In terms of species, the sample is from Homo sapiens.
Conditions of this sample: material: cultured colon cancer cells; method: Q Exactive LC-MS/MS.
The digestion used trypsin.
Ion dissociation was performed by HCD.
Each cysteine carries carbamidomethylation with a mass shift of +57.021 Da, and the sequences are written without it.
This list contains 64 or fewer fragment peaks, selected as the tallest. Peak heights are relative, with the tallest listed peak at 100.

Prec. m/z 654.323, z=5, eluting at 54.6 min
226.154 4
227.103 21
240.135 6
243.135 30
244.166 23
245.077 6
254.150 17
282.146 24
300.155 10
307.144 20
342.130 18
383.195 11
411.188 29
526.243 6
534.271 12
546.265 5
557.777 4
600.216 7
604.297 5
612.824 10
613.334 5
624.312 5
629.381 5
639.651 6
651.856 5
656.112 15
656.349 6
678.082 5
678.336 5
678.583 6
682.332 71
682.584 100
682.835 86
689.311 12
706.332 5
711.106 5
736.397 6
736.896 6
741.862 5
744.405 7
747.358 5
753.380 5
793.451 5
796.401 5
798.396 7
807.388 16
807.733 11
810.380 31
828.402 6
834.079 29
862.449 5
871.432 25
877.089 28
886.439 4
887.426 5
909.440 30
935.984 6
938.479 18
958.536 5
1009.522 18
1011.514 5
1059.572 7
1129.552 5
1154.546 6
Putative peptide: EGLELPEDEEEKKKMEESKAKFENLCK (99%)
Monoisotopic mass: 3266.5687 Da
Share of listed intensity explained: 36%
Species: Homo sapiens
Order taken from the database: E1-L3, E4-L5, D8-K13, S18-K19, F22-E23, N24-L25, C26-K27
Peak identities: 282.15 -> b3-H2O | 300.16 -> b3 | 307.14 -> y2 | 342.13 -> int PED | 411.19 -> b4-H2O | 534.27 -> y4 | 600.22 -> int PEDEE | 612.82 -> y10²⁺ | 741.86 -> y12²⁺ | 807.39 -> y13²⁺ | 810.38 -> y6 | 834.08 -> y20³⁺ | 871.43 -> y14²⁺ | 877.09 -> y21³⁺ | 909.44 -> y22³⁺ | 938.48 -> y7 | 1009.52 -> y8